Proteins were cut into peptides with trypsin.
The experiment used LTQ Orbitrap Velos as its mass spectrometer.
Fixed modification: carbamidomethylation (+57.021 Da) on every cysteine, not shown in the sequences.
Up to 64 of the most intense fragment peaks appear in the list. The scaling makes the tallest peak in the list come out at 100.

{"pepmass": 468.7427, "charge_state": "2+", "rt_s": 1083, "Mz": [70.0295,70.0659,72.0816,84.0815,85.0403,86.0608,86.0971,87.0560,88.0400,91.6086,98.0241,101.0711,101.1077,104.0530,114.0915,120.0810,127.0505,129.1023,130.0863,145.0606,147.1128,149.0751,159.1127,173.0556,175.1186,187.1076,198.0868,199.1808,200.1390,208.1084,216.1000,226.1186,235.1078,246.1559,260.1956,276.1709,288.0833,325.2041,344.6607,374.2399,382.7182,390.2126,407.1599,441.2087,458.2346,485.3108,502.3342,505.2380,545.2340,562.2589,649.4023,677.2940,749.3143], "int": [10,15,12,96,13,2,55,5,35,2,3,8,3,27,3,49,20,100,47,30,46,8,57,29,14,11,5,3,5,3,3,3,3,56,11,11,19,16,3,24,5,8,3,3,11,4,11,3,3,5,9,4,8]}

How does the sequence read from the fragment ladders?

A precursor at m/z 468.7427 with charge 2+ means a neutral mass of 935.471 Da.

Series: y; read from: C-terminus; start: water plus a proton (19.018):
y1 147.1128: +128.0950 = K
y2 260.1956: +113.0828 = L/I
y3 374.2399: +114.0443 = N
y4 502.3342: +128.0943 = K
y5 649.4023: +147.0681 = F
Subtracting the last y ion from MH+: 287.08 = a gap of unknown composition

b ions read from the N-terminal end; the starting point is a proton (1.007):
b2 173.0556: +172.0483 = a gap that could be D + G
b3 288.0833: +115.0277 = D
b 677.2940: +389.2107 = a gap of unknown composition
From the last b ion to the whole peptide (MH+, less water): 241.17 = a gap that could be K + L/I

Partial sequence: [172.0483 Da]DFKNLK. Any L could be I.

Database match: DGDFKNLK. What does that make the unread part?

The gap of 172.0483 is DG, calculated 172.048.
The whole peptide comes to 935.471 Da, against 935.471 measured.

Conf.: 0.99
Ion assignments: {"imm. K-NH3": 84.0815, "imm. L/I": 86.0971, "imm. N": 87.0560, "a1": 88.0400, "imm. K": 101.1077, "imm. F": 120.0810, "y1-H2O": 129.1023, "y1-NH3": 130.0863, "a2": 145.0606, "y1": 147.1128, "b2": 173.0556, "y2": 260.1956, "FK internal": 276.1709, "b3": 288.0833, "y5(2+)": 325.2041, "y3": 374.2399, "y6(2+)": 382.7182, "FKN internal": 390.2126, "y4-NH3": 485.3108, "y4": 502.3342, "DFKN internal": 505.2380, "b5-H2O": 545.2340, "y5": 649.4023, "b6": 677.2940}